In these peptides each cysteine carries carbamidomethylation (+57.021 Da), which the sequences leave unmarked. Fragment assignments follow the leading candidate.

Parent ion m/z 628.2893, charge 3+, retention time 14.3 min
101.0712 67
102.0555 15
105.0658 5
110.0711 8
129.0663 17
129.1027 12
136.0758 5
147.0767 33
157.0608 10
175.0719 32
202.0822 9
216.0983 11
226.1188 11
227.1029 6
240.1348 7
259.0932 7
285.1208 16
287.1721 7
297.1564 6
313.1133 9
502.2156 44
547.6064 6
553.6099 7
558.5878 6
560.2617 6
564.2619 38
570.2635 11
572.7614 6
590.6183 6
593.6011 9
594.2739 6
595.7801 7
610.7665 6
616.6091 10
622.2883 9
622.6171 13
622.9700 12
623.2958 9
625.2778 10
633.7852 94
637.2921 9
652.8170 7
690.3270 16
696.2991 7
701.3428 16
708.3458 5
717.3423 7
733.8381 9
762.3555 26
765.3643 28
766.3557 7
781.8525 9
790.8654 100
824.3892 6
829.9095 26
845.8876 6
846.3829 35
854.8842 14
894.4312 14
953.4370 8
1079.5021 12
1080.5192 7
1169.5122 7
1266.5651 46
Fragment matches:
- y4+, 502.2156
- y6+ +GH, 696.2991
- y7+ +K, 824.3892
- y8+ +E, 953.4370
- y10+ +SE, 1169.5122
- y11+ +P, 1266.5651
- y11++, 633.7852
- y12++ +L, 690.3270
- y13++ +S, 733.8381
- y14++ +G, 762.3555
- y15++ +G, 790.8654
- y16+++ +Q, 570.2635
- b2+ +SS, 175.0719
- y2-H2O+, 259.0932
- y11-NH3++, 625.2778
- y15-H2O++, 781.8525
- y16-H2O++, 845.8876
- y16-NH3++, 846.3829
- b2-H2O+, 157.0608
- b3-H2O+, 285.1208
- a2+, 147.0767
- prec-H2O+++, 622.2883
- prec-NH3+++, 622.6171
- internal GGS, 202.0822
- internal SQ, 216.0983
- internal PQ, 226.1188
- Imm-Q, 101.0712
- Imm-E, 102.0555
- Imm-H, 110.0711
Possible sequences:
* SSQGGSLPSEEKGHPQEE, firm, 99%
Intensity explained: 65%
Cleavages seen: 11 of 17
Taxon: Homo sapiens
Measured neutral mass: 1881.846 Da

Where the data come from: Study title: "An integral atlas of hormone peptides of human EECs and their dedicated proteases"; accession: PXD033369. The sample was sourced from Homo sapiens. The sample: genotype: wild type. The peptides were not produced by a protease digestion step. MS used: Orbitrap Exploris 480.